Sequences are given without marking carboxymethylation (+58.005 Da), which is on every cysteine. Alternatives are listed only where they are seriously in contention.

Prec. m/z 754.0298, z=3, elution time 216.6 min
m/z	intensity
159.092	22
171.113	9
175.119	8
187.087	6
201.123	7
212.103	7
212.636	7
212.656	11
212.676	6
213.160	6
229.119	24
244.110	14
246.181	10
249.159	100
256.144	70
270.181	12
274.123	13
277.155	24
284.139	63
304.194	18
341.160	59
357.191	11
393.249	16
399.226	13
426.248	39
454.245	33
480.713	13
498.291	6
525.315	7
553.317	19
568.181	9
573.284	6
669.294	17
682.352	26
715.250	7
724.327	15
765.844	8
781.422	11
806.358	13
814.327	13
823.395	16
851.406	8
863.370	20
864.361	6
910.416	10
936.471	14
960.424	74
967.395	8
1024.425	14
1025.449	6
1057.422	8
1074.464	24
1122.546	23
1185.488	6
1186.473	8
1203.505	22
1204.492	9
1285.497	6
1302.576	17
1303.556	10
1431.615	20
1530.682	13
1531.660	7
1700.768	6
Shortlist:
- LYPWGIVEVENPGHCDFVK 0.99
Molecular formula: C105H150N24O30S
Monoisotopic mass: 2259.0670 Da
Precursor mass error: +0.2 ppm
Intensity explained: 53%
Bonds covered: 13 of 18
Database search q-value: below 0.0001
Peak labels: Imm-W at 159.092, y2 at 246.181, a2 at 249.159, int(GIV) at 270.181, b2 at 277.155, int(PWG) at 341.160, int(WGI) at 357.191, y3 at 393.249, int(GIVE) at 399.226, int(PWGI) at 454.245, y8++ at 480.713, int(PGHCD) at 568.181, y5 at 669.294, int(PWGIVE) at 682.352, int(PGHCDF) at 715.250, y13++ at 765.844, y6 at 806.358, y7 at 863.370, y8 at 960.424, y9 at 1074.464, y10-H2O at 1185.488, y10-NH3 at 1186.473, y10 at 1203.505, y11 at 1302.576, y12 at 1431.615, y13 at 1530.682, y15 at 1700.768
Probably mixed in: AAMIWIVGEYAER, 2+, precursor 754.88. Ions: y1 at 175.119, b3 at 274.123, b5 at 573.284, y6 at 724.327, y7 at 823.395, y8 at 936.471

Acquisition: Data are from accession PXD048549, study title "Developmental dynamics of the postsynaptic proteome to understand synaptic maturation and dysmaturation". The study covers Callithrix jacchus and Mus musculus. Conditions of this sample: health: normal; time: adult; extract: postsynaptic density fraction. Proteolytic enzyme: trypsin. Mass spectrometer Q Exactive HF-X, fragmentation HCD.